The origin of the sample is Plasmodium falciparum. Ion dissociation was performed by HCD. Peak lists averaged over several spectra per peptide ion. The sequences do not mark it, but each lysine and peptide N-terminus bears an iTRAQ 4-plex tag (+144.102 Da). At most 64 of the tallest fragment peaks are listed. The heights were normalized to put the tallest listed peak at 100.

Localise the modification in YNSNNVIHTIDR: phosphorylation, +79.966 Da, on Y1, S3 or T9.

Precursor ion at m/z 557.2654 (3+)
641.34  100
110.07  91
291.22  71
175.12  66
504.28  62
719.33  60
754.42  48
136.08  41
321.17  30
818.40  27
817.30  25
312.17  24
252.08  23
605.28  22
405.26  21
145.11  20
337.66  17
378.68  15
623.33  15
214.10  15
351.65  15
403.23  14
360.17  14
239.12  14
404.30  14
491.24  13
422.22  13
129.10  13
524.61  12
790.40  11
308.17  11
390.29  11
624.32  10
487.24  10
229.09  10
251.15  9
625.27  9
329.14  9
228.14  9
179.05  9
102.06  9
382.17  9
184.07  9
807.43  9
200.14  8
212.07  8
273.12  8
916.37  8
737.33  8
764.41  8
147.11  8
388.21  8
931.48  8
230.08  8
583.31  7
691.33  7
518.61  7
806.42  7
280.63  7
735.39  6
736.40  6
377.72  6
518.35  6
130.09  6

The site is S3: YNS(+79.97)NNVIHTIDR. The ion evidence from b1 at 308.17 and b2 at 422.22 matches a modified S3 and not a modification on Y1. Ion(s) y4 at 504.28, y5 at 641.34 and y6 at 754.42: match for S3, no match for T9.

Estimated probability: 99%
Fragment annotation: 641.34 y5; 110.07 imm H; 175.12 y1; 504.28 y4; 719.33 b5-H3PO4; 754.42 y6; 136.08 imm Y; 321.17 y5 2+; 818.40 b6-H3PO4; 817.30 b5; 312.17 y5-H2O 2+; 605.28 b4-H3PO4; 145.11 whole tag; 623.33 y5-H2O; 403.23 y3; 239.12 int HT; 491.24 b3-H3PO4; 422.22 b2; 524.61 parent-H3PO4 3+; 308.17 b1; 229.09 int NN; 251.15 int IH; 273.12 y2-NH3; 916.37 b6; 931.48 b7-H3PO4; 377.72 y6 2+